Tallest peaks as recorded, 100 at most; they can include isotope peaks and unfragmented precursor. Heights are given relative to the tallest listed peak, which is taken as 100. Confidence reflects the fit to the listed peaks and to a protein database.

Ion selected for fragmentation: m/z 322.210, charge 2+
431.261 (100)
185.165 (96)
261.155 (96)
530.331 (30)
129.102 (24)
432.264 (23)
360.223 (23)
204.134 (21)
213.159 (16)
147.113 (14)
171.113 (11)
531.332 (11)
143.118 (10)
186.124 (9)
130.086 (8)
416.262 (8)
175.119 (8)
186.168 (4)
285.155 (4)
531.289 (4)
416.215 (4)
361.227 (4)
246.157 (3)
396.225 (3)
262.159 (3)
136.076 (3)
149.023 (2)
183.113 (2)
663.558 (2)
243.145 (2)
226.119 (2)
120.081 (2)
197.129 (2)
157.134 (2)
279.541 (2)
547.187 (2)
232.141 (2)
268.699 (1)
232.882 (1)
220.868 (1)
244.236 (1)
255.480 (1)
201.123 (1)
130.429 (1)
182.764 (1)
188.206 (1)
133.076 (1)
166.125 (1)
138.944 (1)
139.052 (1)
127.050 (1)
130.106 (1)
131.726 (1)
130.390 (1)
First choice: LVAVGGK
Estimated confidence: 0.99
Monoisotopic mass: 642.4065 Da
Protein: Large ribosomal subunit protein uL10 (rplJ, A0A2K8U631)
Location: 110-116
Taxon: Candidatus Thiodictyon
Measured neutral mass: 642.405 Da
Order taken from the database: none
Labelled peaks: 431.261 y5, 185.165 a2, 261.155 y3, 530.331 y6, 129.102 y1-H2O, 432.264 y5 isotope, 360.223 y4, 204.134 y2, 213.159 b2, 147.113 y1, 171.113 VA internal, 531.332 y6 isotope, 143.118 VA-CO internal, 186.124 y2-H2O, 130.086 y1-NH3, 186.168 a2 isotope, 285.155 AVGG internal, 361.227 y4 isotope, 262.159 y3 isotope, 243.145 y3-H2O, 130.106 y1-H2O isotope

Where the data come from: Organism: Candidatus Thiodictyon syntrophicum str. Cad16. Purple sulfur bacterium str. Cad16T cultures were incubated in dialysis bags in the Lake Cadagno chemocline for three months. Samples were taken during day (light) and night (dark) to compare the proteome by label-free quantitative proteomics. Experimental condition: strain: Cad16T; genome: GCA_002813775.1; material: cells from in situ dialysis bag culture; medium: autotrophic Pfennig's medium II; setting: Lake Cadagno chemocline, in situ. Enzymatic digestion was performed using trypsin. Precursors were fragmented using HCD; instrument: Q Exactive.